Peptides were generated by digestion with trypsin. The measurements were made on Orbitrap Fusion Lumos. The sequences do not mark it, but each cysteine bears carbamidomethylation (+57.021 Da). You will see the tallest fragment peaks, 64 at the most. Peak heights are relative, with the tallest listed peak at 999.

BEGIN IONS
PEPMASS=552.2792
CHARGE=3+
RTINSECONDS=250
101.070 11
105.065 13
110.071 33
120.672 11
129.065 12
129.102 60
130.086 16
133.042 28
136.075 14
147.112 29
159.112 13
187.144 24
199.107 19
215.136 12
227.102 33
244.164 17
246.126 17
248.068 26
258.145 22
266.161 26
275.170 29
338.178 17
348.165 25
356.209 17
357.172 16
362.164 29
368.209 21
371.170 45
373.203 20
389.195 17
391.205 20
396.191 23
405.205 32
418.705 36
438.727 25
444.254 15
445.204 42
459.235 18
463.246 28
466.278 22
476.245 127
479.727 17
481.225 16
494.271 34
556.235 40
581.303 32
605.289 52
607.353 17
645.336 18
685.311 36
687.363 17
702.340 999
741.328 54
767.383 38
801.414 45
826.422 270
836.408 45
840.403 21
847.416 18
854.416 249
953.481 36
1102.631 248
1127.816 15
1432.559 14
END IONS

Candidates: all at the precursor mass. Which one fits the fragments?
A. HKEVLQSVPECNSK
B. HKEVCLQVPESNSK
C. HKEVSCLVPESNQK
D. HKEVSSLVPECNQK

C, i.e. HKEVSCLVPESNQK.

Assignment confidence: 0.99
Marked peaks: 702.340: y_6; 826.422: a_7; 854.416: b_7; 476.245: y_4; 129.102: y_1-H2O; 741.328: b_6; 605.289: y_5; 801.414: y_7; 371.170: b_6 2+; 836.408: b_7-H2O; 556.235: internal PESNQ; 418.705: b_7-H2O 2+; 953.481: b_8; 685.311: y_6-NH3; 494.271: b_4; 227.102: internal PE; 110.071: immonium H; 581.303: b_5; 362.164: b_6-H2O 2+; 147.112: y_1; 275.170: y_2; 133.042: immonium C(cam); 266.161: b_2; 248.068: internal SC; 258.145: y_2-NH3; 466.278: a_4; 199.107: internal PE-CO; 130.086: y_1-NH3; 101.070: immonium Q